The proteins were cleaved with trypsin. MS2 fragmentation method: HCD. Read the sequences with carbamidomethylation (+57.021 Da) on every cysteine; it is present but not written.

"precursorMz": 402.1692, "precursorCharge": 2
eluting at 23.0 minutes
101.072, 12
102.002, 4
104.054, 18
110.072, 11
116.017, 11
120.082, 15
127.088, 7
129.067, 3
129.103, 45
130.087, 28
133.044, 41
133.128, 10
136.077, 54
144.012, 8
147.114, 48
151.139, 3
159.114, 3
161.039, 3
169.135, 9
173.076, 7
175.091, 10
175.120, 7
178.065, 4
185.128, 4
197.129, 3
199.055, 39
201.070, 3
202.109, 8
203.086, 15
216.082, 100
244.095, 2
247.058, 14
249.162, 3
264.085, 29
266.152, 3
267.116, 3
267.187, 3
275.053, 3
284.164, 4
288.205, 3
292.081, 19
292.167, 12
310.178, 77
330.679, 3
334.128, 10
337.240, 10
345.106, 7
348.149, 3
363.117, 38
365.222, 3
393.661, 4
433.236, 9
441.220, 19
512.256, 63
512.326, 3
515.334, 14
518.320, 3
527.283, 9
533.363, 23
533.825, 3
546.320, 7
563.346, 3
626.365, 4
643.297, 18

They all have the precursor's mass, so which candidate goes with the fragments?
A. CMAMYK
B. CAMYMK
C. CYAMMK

Answer A: CMAMYK. b and y ions matched to peaks: 7 for A, 4 for B and 2 for C.

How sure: secure
What each peak is: imm. M at 104.054, y1-H2O at 129.103, y1-NH3 at 130.087, a1 at 133.044, imm. Y at 136.077, y1 at 147.114, internal-MA-CO at 175.091, internal-MA at 203.086, a2 at 264.085, b2 at 292.081, y2-H2O at 292.167, y2 at 310.178, internal-MAM at 334.128, b3-H2O at 345.106, b3 at 363.117, y3 at 441.220, y4 at 512.256, y5 at 643.297